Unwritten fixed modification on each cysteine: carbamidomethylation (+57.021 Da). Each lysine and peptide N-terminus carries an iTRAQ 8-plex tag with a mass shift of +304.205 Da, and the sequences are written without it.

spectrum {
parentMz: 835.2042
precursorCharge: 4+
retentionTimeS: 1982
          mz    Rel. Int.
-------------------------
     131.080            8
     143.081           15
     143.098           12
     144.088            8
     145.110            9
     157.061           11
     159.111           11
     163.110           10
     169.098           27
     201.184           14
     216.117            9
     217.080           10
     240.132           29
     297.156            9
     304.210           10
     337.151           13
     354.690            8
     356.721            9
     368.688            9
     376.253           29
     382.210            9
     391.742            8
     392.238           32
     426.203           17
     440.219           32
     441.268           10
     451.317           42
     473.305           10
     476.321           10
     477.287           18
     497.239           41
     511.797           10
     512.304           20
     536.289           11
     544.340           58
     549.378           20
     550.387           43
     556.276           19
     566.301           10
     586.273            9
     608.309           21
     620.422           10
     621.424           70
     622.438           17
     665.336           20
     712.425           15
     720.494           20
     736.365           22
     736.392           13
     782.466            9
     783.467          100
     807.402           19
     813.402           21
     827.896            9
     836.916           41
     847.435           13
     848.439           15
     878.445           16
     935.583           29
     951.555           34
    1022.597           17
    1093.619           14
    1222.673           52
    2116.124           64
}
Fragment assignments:
y1+: 451.317
y2+: 550.387
y3+: 621.424
y4+: 720.494
y6+: 935.583
y19+: 2116.124
b1+: 376.253
b2+: 473.305
b3+: 544.340
b5+: 712.425
b6+: 783.467
b8+: 951.555
b9+: 1022.597
b10+: 1093.619
b11+: 1222.673
internal-AA: 143.081
internal-PA: 169.098
internal-SE: 217.080
internal-APA: 240.132
internal-PQA: 297.156
internal-PAAAA: 382.210
internal-PQAEA: 497.239
Sequence: APAPAAPAAAEPQAEAPAAAASSEQSVAVK - 90%
Chemical formula: C131[13C]14H237N39[15N]2O48 | Calculated monoisotopic mass: 3336.7775 Da | Bonds covered: 14 of 29 | Protein: Brain acid soluble protein 1 (Basp1, Q91XV3) | Observed mass: 3336.788 Da | Order not shown by the fragments: P4-A5, P7-A8, P12-E24, Q25-S26

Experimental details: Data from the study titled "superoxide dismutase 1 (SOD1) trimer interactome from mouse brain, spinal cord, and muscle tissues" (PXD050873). In terms of species, the sample is from Mus musculus. Cleavage enzyme: trypsin. Instrument of acquisition: 5800 TOF/TOF.